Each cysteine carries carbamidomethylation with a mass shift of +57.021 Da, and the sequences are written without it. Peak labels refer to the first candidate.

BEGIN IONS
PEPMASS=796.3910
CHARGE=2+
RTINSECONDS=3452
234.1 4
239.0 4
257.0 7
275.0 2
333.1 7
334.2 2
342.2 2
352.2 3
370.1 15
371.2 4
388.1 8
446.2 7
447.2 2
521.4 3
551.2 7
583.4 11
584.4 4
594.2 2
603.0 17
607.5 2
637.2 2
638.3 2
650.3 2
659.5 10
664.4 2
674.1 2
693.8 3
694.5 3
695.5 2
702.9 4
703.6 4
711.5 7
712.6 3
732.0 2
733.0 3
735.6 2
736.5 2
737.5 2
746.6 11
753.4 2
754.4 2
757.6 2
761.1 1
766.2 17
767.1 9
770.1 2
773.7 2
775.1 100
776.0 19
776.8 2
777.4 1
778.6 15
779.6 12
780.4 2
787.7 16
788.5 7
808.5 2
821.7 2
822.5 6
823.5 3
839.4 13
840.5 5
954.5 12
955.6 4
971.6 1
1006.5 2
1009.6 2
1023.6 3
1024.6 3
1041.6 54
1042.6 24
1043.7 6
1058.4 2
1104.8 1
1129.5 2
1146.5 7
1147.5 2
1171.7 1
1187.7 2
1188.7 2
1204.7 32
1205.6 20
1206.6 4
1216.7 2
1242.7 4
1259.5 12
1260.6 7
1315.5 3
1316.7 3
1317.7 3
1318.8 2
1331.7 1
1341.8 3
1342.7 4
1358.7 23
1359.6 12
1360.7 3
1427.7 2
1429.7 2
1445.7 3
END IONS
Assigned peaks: 234.1 y2 +SK; 333.1 y3 +V; 446.2 y4 +L; 583.4 y5 +H; 711.5 y6 +Q; 839.4 y7 +Q; 954.5 y8 +D; 1041.6 y9 +S; 521.4 y9^2; 1204.7 y10 +Y; 603.0 y10^2; 659.5 y11^2 +L; 702.9 y12^2 +S; 746.6 y13^2 +S; 275.0 b3 +[Carbamyl]-GSS; 388.1 b4 +L; 551.2 b5 +Y; 1146.5 b10; 1259.5 b11 +L; 1358.7 b12 +V; 1445.7 b13 +S; 822.5 y7-17; 1023.6 y9-18; 1024.6 y9-17; 1187.7 y10-17; 257.0 b3-18; 370.1 b4-18; 1129.5 b10-17; 1242.7 b11-17; 1341.8 b12-17; 787.7 precursor-18^2; 371.2 b4-18+i; 447.2 y4+i; 584.4 y5+i; 712.6 y6+i; 823.5 y7-17+i; 840.5 y7+i; 955.6 y8+i; 1042.6 y9+i; 1147.5 b10+i; 1188.7 y10-17+i; 1205.6 y10+i; 1260.6 b11+i; 1359.6 b12+i
Candidate: [Carbamyl]-GSSLYSDQQHLVSK
Estimated confidence: very likely
PTMs: carbamylation on the N-terminus
Formula: C67H106N20O25
Precursor error: +2.3 ppm
Intensity explained: 58%
Source protein: Uncharacterized membrane protein YvbJ (yvbJ, O32247)
Position in protein: 526-539
Precursor neutral mass: 1590.767 Da

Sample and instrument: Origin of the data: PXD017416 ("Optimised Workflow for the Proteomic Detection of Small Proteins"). The sample was sourced from Bacillus subtilis subsp. subtilis str. 168. The peptides result from digestion with trypsin. Fragmentation technique: CID. Fragment tolerance: 0.5 m/z.